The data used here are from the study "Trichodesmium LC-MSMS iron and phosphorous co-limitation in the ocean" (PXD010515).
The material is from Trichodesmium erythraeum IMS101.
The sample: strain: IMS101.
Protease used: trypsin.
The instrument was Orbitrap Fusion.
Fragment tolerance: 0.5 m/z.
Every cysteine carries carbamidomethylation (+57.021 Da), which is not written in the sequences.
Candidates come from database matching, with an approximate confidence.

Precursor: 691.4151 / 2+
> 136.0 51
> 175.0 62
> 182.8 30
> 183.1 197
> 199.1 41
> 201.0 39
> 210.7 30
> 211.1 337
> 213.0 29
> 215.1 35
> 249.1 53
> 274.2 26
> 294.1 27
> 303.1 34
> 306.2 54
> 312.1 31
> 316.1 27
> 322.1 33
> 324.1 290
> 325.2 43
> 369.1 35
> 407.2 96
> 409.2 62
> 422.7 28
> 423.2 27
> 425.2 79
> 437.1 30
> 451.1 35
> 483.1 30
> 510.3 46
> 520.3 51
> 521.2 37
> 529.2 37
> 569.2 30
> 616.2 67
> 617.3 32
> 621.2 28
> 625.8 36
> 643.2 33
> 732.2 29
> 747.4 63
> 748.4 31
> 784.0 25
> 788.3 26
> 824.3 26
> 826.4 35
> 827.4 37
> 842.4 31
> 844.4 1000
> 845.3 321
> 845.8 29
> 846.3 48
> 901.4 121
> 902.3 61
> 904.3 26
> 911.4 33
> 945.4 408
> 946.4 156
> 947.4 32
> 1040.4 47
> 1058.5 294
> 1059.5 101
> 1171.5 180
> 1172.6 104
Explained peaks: y1+ +R at 175.0 | y3+ +AG at 303.1 | y5+ +II at 529.2 | y6+ +S at 616.2 | y7+ +M at 747.4 | y8+ +P at 844.4 | y8++ at 422.7 | y9+ +T at 945.4 | y10+ +L at 1058.5 | y11+ +L at 1171.5 | b2+ +LP at 211.1 | b3+ +L at 324.1 | b4+ +L at 437.1 | y2-NH3+ at 215.1 | y8-H2O+ at 826.4 | y8-NH3+ at 827.4 | b3-H2O+ at 306.2 | b5-H2O+ at 520.3 | a2+ at 183.1 | a4+ at 409.2 | a5+ at 510.3 | y8+ M+1 at 845.3 | y9+ M+1 at 946.4 | y10+ M+1 at 1059.5 | y11+ M+1 at 1172.6
Peptide candidates:
- LPLLTPMSIIAGR - very high
Theoretical neutral mass: 1380.8163 Da; Mass error: -0.5 ppm; Backbone bonds with an ion: 9 of 12; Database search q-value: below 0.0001; Source protein: Alanine dehydrogenase (Tery_3174, Q10ZM3); Species: Trichodesmium erythraeum